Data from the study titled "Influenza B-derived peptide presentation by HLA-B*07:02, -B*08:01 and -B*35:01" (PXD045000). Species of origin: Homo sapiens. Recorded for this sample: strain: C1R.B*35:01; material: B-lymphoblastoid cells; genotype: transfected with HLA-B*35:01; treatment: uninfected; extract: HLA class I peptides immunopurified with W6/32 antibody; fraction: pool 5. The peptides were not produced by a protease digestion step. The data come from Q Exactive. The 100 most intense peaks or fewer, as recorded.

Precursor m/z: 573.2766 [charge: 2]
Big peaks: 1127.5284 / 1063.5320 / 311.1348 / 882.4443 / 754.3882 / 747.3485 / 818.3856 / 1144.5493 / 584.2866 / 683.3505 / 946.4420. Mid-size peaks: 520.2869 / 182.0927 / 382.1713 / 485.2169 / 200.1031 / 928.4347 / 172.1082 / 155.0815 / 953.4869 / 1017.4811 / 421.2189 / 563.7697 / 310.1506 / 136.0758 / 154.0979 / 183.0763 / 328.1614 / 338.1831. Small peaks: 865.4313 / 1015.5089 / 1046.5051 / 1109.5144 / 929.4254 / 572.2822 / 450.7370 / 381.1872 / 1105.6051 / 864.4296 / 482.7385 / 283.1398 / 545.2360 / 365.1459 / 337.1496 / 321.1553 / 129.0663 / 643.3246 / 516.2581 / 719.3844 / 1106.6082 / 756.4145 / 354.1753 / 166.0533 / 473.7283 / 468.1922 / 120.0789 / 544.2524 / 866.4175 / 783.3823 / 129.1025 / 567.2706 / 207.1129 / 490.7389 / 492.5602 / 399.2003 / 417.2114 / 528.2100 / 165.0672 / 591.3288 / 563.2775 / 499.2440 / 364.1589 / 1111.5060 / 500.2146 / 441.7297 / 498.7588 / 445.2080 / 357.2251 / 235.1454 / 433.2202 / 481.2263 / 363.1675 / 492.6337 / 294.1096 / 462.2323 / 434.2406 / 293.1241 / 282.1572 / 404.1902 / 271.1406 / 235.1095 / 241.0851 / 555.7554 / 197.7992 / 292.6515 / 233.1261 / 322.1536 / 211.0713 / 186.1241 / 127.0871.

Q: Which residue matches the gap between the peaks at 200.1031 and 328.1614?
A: Difference 128.0583, in line with glutamine (Q) (residue mass 128.0586).

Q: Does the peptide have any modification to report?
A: Yes. Present: oxidation on M7.

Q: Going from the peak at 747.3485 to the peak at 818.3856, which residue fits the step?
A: Gap 71.0371: alanine (A), residue mass 71.0371.

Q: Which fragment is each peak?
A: 338.18 y2+; 485.22 y3+; 584.29 y4+; 292.65 y4++; 747.35 y5+; 818.39 y6+; 946.44 y7+; 473.73 y7++; 1017.48 y8+; 200.10 b2+; 328.16 b3+; 399.20 b4+; 482.74 b8++; 321.16 y2-NH3+; 421.22 y3-CH4SO+; 468.19 y3-NH3+; 520.29 y4-CH4SO+; 683.35 y5-CH4SO+; 754.39 y6-CH4SO+; 882.44 y7-CH4SO+; 929.43 y7-NH3+; 441.73 y7-CH4SO++; 953.49 y8-CH4SO+; 182.09 b2-H2O+; 183.08 b2-NH3+; 310.15 b3-H2O+; 311.13 b3-NH3+; 381.19 b4-H2O+; 382.17 b4-NH3+; 544.25 b5-H2O+; 545.24 b5-NH3+; 643.32 b6-H2O+; 172.11 a2+; 207.11 internal AY-CO; 235.11 internal AY; 271.14 internal AQA; 363.17 internal QAY; 462.23 internal QAYV; 136.08 Y immonium

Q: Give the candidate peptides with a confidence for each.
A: QAQAYVM[Oxidation]RY
Chance of being right: 99%

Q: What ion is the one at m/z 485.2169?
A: The m/z 485.2169 peak is y3+, meaning the last 3 residues (MRY), charge 1+.

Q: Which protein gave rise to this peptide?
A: MHC class II transactivator (CIITA, P33076), residues 573 to 581.

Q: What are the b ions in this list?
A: b2, b3, b4 and b8.

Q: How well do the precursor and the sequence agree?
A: The calculated value is m/z 573.2740, and the resulting error is +4.5 ppm.